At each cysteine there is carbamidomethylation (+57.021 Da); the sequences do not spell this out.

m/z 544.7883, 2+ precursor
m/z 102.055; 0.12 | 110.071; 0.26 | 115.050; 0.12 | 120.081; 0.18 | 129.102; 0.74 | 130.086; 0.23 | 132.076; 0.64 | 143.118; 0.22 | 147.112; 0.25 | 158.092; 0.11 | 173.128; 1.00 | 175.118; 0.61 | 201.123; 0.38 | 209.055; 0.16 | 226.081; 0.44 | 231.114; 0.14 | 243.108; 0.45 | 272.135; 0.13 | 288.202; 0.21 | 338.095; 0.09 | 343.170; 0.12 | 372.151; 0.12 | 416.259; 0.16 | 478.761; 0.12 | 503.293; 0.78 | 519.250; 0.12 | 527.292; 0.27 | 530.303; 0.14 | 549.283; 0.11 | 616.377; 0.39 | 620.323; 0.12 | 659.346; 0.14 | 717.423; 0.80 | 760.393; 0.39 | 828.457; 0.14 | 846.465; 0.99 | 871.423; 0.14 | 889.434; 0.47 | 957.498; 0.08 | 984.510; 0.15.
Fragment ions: 175.12 y1; 288.20 y2; 416.26 y3; 503.29 y4; 616.38 y5; 717.42 y6; 846.47 y7; 243.11 b2; 372.15 b3; 158.09 y1-NH3; 828.46 y7-H2O; 957.50 y8-NH3; 478.76 y8-H2O++; 226.08 b2-NH3; 173.13 int(IS-CO); 201.12 int(IS); 102.06 Imm-E
Top candidate: NQETISQLR
Posterior probability: 99%
Chemical formula: C44H77N15O17; Calculated monoisotopic mass: 1087.5622 Da; Mass error: -0.1 ppm; Explained intensity: 57%; Protein: Outer dynein arm-docking complex subunit 3 (ODAD3, A5D8V7); Residues: 99-107; Species: Homo sapiens; Precursor neutral mass: 1087.562 Da

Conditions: Sample: Homo sapiens. Experimental condition: material: ejaculated spermatozoa. Digestion: trypsin. Ion dissociation was performed by HCD.